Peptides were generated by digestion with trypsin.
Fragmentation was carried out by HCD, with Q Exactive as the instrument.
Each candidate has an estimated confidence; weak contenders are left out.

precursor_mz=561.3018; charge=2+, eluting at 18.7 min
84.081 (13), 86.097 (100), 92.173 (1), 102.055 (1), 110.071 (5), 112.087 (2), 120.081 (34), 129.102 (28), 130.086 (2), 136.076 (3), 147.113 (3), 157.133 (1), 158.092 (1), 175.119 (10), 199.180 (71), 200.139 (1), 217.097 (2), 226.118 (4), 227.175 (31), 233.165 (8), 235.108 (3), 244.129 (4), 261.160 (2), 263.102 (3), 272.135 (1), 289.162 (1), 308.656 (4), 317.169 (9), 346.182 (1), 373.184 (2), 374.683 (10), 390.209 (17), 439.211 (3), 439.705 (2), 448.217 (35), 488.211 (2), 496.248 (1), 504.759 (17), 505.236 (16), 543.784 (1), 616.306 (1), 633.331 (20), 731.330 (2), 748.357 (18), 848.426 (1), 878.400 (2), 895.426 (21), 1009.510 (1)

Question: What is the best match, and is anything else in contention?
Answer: LLFDKDTNR
Reliability: 0.99
Next best: n/a

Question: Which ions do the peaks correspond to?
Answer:
175.12 → y1
289.16 → y2
390.21 → y3
505.24 → y4
633.33 → y5
317.17 → y5(2+)
748.36 → y6
374.68 → y6(2+)
895.43 → y7
448.22 → y7(2+)
504.76 → y8(2+)
227.18 → b2
158.09 → y1-NH3
272.14 → y2-NH3
373.18 → y3-NH3
488.21 → y4-NH3
616.31 → y5-NH3
308.66 → y5-NH3(2+)
731.33 → y6-NH3
878.40 → y7-NH3
439.21 → y7-H2O(2+)
439.71 → y7-NH3(2+)
496.25 → y8-NH3(2+)
199.18 → a2
233.17 → int. LF-CO
235.11 → int. FD-CO
244.13 → int. DK
261.16 → int. LF
263.10 → int. FD
84.08 → immonium K-NH3
86.10 → immonium L/I
112.09 → immonium R-NH3
120.08 → immonium F

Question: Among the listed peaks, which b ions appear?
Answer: b2.

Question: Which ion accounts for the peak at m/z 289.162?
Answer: Ion: y2. m/z: 289.162. Corresponds to the last 2 residues (NR), charge 1+.

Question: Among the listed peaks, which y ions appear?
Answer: y1, y2, y3, y4, y5, y6, y7 and y8.

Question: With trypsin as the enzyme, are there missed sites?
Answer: Missed cleavage count: 1; located after K5.